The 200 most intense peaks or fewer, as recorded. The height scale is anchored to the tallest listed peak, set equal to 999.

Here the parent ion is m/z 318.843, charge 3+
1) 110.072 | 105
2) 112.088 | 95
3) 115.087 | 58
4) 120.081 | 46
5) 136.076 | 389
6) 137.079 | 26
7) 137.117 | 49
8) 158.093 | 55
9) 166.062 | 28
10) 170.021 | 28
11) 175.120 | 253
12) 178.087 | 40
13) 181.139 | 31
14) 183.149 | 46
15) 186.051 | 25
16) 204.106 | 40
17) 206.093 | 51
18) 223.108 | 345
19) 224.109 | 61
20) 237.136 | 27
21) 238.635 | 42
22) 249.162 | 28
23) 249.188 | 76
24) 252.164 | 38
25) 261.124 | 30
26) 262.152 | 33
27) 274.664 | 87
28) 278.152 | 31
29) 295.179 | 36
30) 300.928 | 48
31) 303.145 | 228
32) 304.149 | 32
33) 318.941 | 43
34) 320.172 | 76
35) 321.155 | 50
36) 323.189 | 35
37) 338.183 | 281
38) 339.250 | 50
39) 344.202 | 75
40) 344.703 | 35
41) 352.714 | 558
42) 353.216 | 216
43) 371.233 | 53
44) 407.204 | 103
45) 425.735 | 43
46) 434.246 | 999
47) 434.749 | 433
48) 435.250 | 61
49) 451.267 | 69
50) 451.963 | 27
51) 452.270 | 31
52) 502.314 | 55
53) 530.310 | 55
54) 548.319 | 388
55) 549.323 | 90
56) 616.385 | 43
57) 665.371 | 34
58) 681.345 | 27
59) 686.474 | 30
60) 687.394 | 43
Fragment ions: imm R-NH3 (112.088); imm Y (136.076); imm Y iso1 (137.079); y1-NH3 (158.093); y1 (175.120); b3++ (204.106); a2 (223.108); a2 iso1 (224.109); y4++ (274.664); y2-H2O (320.172); y2-NH3 (321.155); y2 (338.183); y5-NH3++ (344.202); y5-NH3++ iso1 (344.703); y5++ (352.714); y5++ iso1 (353.216); b3 (407.204); y6-NH3++ (425.735); y6++ (434.246); y6++ iso1 (434.749); y6++ iso2 (435.250); y3 (451.267); y3 iso1 (452.270); y4-H2O (530.310); y4 (548.319); y4 iso1 (549.323); y5-NH3 (687.394)
Rank 1: SYRPIYR
Certainty: 99%
Mods: none | Chemical formula: C44H67N13O11 | Theoretical neutral mass: 953.5083 Da | Matched intensity: 76% | Backbone bonds with an ion: 6 of 6 | Species: Homo sapiens | Termini: one end was not made by the enzyme | Order not shown by the fragments: none

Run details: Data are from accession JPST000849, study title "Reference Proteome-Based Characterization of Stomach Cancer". Origin (species): Homo sapiens. Conditions of this sample: strain: SNU-1; material: cells; health: stomach cancer; fraction: fraction 7. Peptides were generated by digestion with trypsin. Fragmentation by HCD; spectra measured on Q Exactive.